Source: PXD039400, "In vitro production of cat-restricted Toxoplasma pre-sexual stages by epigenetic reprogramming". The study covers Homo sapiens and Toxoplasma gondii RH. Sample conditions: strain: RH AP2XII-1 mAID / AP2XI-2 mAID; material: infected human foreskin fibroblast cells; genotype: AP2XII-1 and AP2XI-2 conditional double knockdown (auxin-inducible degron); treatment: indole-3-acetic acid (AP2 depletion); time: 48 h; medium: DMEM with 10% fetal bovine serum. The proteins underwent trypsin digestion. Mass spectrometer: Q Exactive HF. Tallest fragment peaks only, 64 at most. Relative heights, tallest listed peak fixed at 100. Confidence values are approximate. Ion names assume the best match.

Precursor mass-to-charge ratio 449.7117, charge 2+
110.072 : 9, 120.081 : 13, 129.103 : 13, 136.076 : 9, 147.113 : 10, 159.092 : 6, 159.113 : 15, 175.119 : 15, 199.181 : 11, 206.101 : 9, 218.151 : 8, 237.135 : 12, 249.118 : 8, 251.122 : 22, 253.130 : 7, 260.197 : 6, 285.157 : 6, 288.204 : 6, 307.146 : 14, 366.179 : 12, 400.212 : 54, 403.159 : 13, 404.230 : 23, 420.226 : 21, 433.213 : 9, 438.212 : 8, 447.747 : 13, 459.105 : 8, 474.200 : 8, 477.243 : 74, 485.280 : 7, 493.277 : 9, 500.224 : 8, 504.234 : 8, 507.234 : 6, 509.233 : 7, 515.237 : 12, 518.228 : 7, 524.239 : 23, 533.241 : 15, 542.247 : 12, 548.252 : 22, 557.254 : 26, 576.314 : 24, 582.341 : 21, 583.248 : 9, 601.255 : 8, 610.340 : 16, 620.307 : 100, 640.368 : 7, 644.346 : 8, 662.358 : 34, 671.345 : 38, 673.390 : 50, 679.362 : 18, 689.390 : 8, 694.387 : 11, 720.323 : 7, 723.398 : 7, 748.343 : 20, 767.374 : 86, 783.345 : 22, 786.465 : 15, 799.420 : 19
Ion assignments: 147.113: y1 +K, 218.151: y2 +A, 404.230: y3 +W, 620.307: y5 +SE, 767.374: y6 +F, 129.103: y1-18, 251.122: a2, 474.200: internal SEWA, 120.081: F immonium, 159.092: W immonium
Putative peptide: MFSEWAK, probability 99%
Molecular formula: C42H59N9O11S; Calculated mass: 897.4055 Da; Mass error: +3.7 ppm; Explained intensity: 26%; Bond coverage: 5 of 6; Source protein: S1/P1nuclease (BN1205_091210, B6KFB6); Protein's organism: Toxoplasma gondii